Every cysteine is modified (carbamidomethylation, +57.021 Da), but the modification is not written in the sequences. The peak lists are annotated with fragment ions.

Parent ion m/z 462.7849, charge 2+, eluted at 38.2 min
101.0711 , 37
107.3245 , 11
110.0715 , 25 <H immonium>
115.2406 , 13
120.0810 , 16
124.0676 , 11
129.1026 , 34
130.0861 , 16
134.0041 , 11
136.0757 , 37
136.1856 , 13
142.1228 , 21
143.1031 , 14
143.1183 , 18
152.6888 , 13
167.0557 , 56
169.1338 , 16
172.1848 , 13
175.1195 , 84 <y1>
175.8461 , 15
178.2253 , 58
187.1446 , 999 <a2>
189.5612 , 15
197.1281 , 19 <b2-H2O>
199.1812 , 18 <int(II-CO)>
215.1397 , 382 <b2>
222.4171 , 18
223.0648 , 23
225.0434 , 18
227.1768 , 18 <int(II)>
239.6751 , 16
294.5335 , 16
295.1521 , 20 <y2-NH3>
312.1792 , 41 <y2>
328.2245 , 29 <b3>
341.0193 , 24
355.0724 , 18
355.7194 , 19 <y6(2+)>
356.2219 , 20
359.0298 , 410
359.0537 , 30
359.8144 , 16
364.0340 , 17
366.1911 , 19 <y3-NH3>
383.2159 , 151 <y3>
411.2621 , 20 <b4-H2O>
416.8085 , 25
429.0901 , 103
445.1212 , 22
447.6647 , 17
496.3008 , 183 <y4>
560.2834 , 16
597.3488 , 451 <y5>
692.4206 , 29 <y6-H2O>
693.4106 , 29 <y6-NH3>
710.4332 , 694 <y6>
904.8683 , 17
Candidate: TIITIAHR (confident)
Modified residues: none
Precursor mass error: -0.0 ppm
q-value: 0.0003
Source protein: Multidrug resistance protein 1, putative (PBANKA_1237800, A0A509ANP8)
Species: Plasmodium berghei

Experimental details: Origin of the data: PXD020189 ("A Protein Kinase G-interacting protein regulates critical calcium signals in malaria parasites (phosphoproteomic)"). Species sampled: Plasmodium berghei ANKA. Conditions of this sample: strain: ANKA. The digestion used trypsin. Instrument used: Orbitrap Fusion Lumos.